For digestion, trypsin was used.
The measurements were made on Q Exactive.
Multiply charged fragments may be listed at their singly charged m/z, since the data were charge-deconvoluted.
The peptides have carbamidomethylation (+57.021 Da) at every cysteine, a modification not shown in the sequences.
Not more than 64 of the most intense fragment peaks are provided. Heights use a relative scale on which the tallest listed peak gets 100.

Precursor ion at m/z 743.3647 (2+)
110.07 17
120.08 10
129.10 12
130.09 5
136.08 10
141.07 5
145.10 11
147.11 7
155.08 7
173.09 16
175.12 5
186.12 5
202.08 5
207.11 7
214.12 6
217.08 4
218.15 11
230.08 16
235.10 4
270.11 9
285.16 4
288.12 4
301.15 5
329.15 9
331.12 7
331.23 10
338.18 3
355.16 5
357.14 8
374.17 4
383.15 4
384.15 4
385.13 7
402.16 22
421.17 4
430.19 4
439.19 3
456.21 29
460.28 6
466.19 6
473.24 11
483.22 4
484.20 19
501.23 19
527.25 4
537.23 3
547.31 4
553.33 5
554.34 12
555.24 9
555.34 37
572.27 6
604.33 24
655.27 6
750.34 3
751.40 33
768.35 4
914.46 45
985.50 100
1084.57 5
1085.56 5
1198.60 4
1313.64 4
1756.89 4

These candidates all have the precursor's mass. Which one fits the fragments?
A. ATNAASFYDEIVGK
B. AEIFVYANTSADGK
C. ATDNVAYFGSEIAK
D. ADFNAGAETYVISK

Option C.

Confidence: 99%
Ions assigned: F immonium = 120.08, y1-H2O = 129.10, y1-NH3 = 130.09, Y immonium = 136.08, a2 = 145.10, y1 = 147.11, b2-H2O = 155.08, b2 = 173.09, int(NV-CO) = 186.12, int(DN-CO) = 202.08, int(NV) = 214.12, int(TD) = 217.08, y2 = 218.15, int(DN) = 230.08, b3-H2O = 270.11, int(NVA) = 285.16, b3 = 288.12, int(DNV) = 329.15, int(TDN) = 331.12, y3 = 331.23, a4 = 374.17, b4-NH3 = 385.13, b4 = 402.16, int(FGSE) = 421.17, y4 = 460.28, a5 = 473.24, b5-H2O = 483.22, b5-NH3 = 484.20, b5 = 501.23, y5 = 547.31, b6-NH3 = 555.24, b6 = 572.27, y6 = 604.33, y7 = 751.40, y8 = 914.46, y9 = 985.50, y10 = 1084.57, y11 = 1198.60, y12 = 1313.64